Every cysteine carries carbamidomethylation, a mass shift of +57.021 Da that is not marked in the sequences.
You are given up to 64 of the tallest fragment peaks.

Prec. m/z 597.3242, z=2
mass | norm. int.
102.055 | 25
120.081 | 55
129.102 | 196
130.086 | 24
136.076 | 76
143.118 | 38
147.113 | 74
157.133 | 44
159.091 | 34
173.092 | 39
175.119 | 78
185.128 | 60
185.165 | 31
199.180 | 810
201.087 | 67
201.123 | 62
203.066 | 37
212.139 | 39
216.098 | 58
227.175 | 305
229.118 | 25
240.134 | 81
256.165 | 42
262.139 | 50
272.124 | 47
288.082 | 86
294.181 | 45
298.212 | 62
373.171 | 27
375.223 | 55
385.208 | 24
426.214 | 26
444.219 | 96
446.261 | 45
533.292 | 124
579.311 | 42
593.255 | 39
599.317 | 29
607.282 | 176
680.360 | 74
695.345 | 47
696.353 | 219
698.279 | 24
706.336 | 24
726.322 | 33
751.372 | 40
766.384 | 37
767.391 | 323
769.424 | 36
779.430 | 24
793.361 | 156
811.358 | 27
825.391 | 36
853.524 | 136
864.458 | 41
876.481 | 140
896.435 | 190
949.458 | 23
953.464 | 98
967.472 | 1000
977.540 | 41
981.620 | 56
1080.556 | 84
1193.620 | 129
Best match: LIAEAYSAIDK (almost certain)
Molecular formula: C54H88N12O18
Monoisotopic mass: 1192.6340 Da
Mass error: -0.1 ppm
Share of listed intensity explained: 64%
Backbone bonds with an ion: 10 of 10
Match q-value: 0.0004
Measured neutral mass: 1192.634 Da
Order not fixed by the main ion series: none
Fragment ions: 147.113: y1+, 262.139: y2+, 375.223: y3+, 446.261: y4+, 533.292: y5+, 696.353: y6+, 767.391: y7+, 896.435: y8+, 967.472: y9+, 1080.556: y10+, 227.175: b2+, 298.212: b3+, 129.102: y1-H2O+, 130.086: y1-NH3+, 949.458: y9-H2O+, 199.180: a2+, 157.133: internal IA-CO, 173.092: internal AE-CO, 185.128: internal IA, 201.087: internal AE, 201.123: internal ID-CO, 229.118: internal ID, 272.124: internal AEA, 385.208: internal IAEA, 102.055: imm(E), 136.076: imm(Y)

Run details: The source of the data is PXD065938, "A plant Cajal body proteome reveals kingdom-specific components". The sample material stems from Nicotiana benthamiana. Experimental condition: material: leaf nuclear fractions and isolated Cajal bodies; extract: fluorescence-activated sorted nuclei and particles, crosslink reversed; method: label-free, Orbitrap Exploris 480, top20 HCD; pooled peak list. The proteins were cleaved with trypsin. Note that fragments of known charge are reported as if singly charged.